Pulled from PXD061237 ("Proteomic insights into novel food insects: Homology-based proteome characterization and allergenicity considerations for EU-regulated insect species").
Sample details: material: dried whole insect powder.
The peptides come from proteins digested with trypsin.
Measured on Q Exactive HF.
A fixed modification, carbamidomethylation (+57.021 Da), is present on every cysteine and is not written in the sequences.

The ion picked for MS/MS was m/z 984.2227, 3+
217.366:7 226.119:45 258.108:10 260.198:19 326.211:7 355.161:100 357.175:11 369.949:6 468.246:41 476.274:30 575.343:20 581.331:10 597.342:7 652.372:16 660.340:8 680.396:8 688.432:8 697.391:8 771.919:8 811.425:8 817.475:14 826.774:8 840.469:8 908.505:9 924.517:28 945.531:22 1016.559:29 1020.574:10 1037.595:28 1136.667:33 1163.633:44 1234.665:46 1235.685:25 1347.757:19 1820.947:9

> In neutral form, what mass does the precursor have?
Multiplying (m/z − 1.00728) by 3 gives a neutral mass of 2949.646 Da.

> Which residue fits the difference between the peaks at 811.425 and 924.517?
The observed gap, 113.092, agrees with the residue mass of leucine or isoleucine (L/I), 113.084.

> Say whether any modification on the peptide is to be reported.
No, there is none to report.

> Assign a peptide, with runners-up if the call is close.
VVEQLQNLIVPQELLAFAQEIVSELK (prob. 0.99)

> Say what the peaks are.
260.198	y2 +LK
476.274	y4 +SE
575.343	y5 +V
688.432	y6 +I
817.475	y7 +E
945.531	y8 +Q
1016.559	y9 +A
1163.633	y10 +F
1234.665	y11 +A
1347.757	y12 +L
697.391	b6
811.425	b7 +N
924.517	b8 +L
1037.595	b9 +I
1136.667	b10 +V
1020.574	b9-NH3
226.119	int PQ
258.108	int EQ
355.161	int PQE
357.175	int VEQ
468.246	int PQEL
581.331	int PQELL
652.372	int PQELLA